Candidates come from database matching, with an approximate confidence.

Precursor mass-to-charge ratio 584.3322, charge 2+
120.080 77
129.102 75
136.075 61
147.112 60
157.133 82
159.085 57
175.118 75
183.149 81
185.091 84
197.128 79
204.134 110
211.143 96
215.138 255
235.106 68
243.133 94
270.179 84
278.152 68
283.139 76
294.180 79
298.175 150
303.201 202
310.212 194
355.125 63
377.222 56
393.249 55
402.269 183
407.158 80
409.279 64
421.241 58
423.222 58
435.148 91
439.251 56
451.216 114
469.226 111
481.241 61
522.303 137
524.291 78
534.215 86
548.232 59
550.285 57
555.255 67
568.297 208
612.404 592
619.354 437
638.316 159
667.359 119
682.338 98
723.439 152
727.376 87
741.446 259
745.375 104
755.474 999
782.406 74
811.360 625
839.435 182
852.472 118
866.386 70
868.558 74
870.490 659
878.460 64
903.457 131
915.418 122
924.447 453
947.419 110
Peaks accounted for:
| m/z | ion |
|---|---|
| 129.102 | y_1-H2O |
| 147.112 | y_1 |
| 185.091 | b_2 |
| 204.134 | y_2 |
| 270.179 | a_3 |
| 298.175 | b_3 |
| 303.201 | y_3 |
| 310.212 | int(PIV) |
| 402.269 | y_4 |
| 409.279 | int(PIVV) |
| 439.251 | int(EPIV) |
| 469.226 | int(IEEP) |
| 612.404 | y_6 |
| 723.439 | y_7-H2O |
| 741.446 | y_7 |
| 852.472 | y_8-H2O |
| 870.490 | y_8 |
Interpretation: [+42.0106]-AAIEEPIVVGK (almost certain)
Precursor mass error: -4.1 ppm; Matched intensity: 33%; Bonds covered: 8 of 10; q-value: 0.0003; Source protein: Uncharacterized protein (PPAR00522_LOCUS20452, A0A7S0VLB8); Precursor neutral mass: 1166.650 Da
Apparently also in the isolation window: EILGDDFVMK, charge 2, m/z 583.79; its peaks: b_2 243.133, y_2 278.152, y_3 377.222, y_4 524.291, y_7 811.360, y_8 924.447

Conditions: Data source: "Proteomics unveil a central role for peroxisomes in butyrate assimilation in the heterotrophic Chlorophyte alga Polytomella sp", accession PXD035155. Sample from Polytomella sp. SAG 198.80. Peptides were generated by digestion with trypsin. The peptides were measured on Q Exactive HF.